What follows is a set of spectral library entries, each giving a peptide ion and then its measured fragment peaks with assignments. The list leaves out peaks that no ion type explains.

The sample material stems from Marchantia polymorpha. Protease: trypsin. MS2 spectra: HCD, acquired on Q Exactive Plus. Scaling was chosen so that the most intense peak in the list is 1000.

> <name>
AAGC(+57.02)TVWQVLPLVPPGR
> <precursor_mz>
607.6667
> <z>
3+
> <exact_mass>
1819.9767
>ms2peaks
[101.071, 51] "immonium Q"
[115.086, 25] "a2"
[143.081, 36] "b2"
[159.091, 60] "immonium W"
[175.118, 40] "y1"
[183.148, 85] "int LP-CO"
[211.143, 171] "int LP"
[213.626, 61] "y4++"
[310.210, 58] "int VLP"
[315.144, 68] "int WQ"
[329.192, 26] "y3"
[368.228, 127] "y7++"
[409.217, 84] "y4-NH3"
[414.210, 27] "int VWQ"
[426.244, 409] "y4"
[525.313, 129] "y5"
[542.234, 62] "b6-H2O"
[560.248, 90] "b6"
[638.395, 45] "y6"
[728.309, 22] "b7-H2O"
[735.447, 1000] "y7"
[746.324, 50] "b7"
[848.527, 39] "y8"
[856.369, 42] "b8-H2O"
[857.358, 22] "b8-NH3"
[874.377, 139] "b8"
[956.428, 22] "b9-NH3"
[973.451, 124] "b9"
[1086.533, 32] "b10"
$$$$
Est. probability: 99%

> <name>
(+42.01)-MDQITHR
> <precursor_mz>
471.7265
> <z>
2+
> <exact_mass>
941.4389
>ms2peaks
[101.071, 88] "immonium Q"
[104.053, 437] "immonium M"
[110.071, 75] "immonium H"
[146.063, 913] "a1"
[174.058, 764] "b1"
[175.119, 638] "y1"
[244.092, 685] "int DQ"
[289.084, 213] "b2"
[295.149, 41] "y2-NH3"
[312.179, 292] "y2"
[318.681, 164] "y5-H2O++"
[319.173, 434] "y5-NH3++"
[376.194, 35] "y6-H2O++"
[376.688, 38] "y6-NH3++"
[385.200, 314] "y6++"
[395.213, 41] "y3-H2O"
[396.197, 44] "y3-NH3"
[413.224, 1000] "y3"
[417.143, 159] "b3"
[462.720, 95] "precursor-H2O++"
[509.284, 45] "y4-NH3"
[526.308, 820] "y4"
[530.227, 45] "b4"
[637.337, 257] "y5-NH3"
[654.366, 371] "y5"
[751.382, 43] "y6-H2O"
[752.364, 124] "y6-NH3"
[769.393, 947] "y6"
$$$$
Est. probability: 99%